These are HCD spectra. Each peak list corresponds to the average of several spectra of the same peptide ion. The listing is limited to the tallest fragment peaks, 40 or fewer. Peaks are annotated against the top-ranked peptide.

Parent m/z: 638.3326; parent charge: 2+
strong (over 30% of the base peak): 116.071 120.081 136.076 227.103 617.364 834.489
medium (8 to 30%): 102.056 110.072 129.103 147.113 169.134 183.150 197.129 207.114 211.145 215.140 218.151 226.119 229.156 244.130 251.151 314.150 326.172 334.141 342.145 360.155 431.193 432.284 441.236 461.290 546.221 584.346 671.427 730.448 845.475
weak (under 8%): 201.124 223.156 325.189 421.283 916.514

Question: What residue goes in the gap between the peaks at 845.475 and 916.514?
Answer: Gap 71.039: alanine (A), residue mass 71.037.

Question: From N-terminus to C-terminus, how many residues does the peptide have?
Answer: 12 amino acid residues.

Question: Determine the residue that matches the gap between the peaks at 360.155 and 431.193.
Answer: The interval measures 71.038 and matches alanine (A), residue mass 71.037.

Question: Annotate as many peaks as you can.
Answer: 120.081 imm F, 129.103 y1-H2O, 147.113 y1, 197.129 TL-H2O internal, 201.124 y2-NH3, 215.140 TL internal, 218.151 y2, 334.141 FAD internal, 342.145 b3-H2O, 360.155 b3, 431.193 b4, 432.284 y4, 546.221 b5, 617.364 y6, 730.448 y7, 845.475 y8, 916.514 y9

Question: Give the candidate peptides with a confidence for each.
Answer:
#1 E(-18.01)TFADIGQTLAK (confident, 99%)